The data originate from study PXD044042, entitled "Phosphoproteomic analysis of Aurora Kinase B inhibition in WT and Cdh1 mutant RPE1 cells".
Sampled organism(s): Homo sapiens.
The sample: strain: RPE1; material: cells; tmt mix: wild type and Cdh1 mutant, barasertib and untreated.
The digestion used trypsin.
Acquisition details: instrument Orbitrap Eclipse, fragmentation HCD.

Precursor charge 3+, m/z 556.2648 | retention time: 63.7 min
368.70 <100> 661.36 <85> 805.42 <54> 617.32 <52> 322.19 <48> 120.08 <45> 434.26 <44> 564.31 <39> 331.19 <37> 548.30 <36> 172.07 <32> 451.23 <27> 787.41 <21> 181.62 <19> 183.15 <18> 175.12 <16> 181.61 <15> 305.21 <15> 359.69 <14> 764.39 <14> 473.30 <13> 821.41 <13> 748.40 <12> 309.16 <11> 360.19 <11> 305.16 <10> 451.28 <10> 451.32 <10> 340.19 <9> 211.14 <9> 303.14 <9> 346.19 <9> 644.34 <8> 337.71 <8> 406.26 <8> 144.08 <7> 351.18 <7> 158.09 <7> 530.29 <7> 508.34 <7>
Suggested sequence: (tmtpro)-ENS(ph)FGSPLEFR, 99%
PTMs: a TMTpro tag on the N-terminus and phosphorylation on S3; Formula: C65[13C]7H109N16[15N]2O25P; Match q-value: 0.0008; From protein: Serine/arginine repetitive matrix protein 2 (SRRM2, Q9UQ35); Protein positions: 1324-1334; Measured neutral mass: 1665.773 Da; Residues whose order the peaks leave open: S3-F4
Ion assignments:
m/z 120.08: immonium F
m/z 158.09: y1-NH3
m/z 175.12: y1
m/z 183.15: int. PL-CO
m/z 211.14: int. PL
m/z 305.16: y2-NH3
m/z 305.21: whole tag
m/z 322.19: y2
m/z 331.19: y5++
m/z 340.19: int. PLE
m/z 406.26: a1
m/z 434.26: b1
m/z 451.23: y3
m/z 530.29: b2-H2O
m/z 548.30: b2
m/z 564.31: y4
m/z 617.32: b3-H3PO4
m/z 644.34: y5-NH3
m/z 661.36: y5
m/z 748.40: y6
m/z 764.39: b4-H3PO4
m/z 787.41: y7-H2O
m/z 805.42: y7
m/z 821.41: b5-H3PO4